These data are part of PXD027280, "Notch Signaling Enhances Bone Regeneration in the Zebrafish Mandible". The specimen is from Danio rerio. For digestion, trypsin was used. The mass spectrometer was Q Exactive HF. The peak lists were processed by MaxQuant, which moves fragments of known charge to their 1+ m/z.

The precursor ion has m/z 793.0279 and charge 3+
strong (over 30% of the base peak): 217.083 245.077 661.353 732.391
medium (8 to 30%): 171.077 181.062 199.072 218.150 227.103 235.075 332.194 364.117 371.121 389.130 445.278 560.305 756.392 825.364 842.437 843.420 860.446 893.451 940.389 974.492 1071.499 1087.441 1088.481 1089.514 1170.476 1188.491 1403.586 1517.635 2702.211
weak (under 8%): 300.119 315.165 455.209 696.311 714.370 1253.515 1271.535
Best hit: DESGIWHDFTTNNQATDLNAK
Certainty: high, 99%
Competing matches: none
Modified residues: none; Calculated mass: 2376.0618 Da; Mass error: +0.0 ppm; Explained intensity: 73%; Bonds covered: 13 of 20; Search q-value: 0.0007; Observed mass: 2376.062 Da
Peak labels:
y2 +AK 218.150
y3 +N 332.194
y4 +L 445.278
y5 +D 560.305
y6 +T 661.353
y7 +A 732.391
y8 +Q 860.446
y9 +N 974.492
b2 +DE 245.077
b4 +SG 389.130
b8 940.389
b9 +F 1087.441
b10 +T 1188.491
b12 +TN 1403.586
b13 +N 1517.635
y3-NH3 315.165
y8-H2O 842.437
y8-NH3 843.420
y10-NH3 1071.499
b4-H2O 371.121
b10-H2O 1170.476
b11-H2O 1271.535
a2 217.083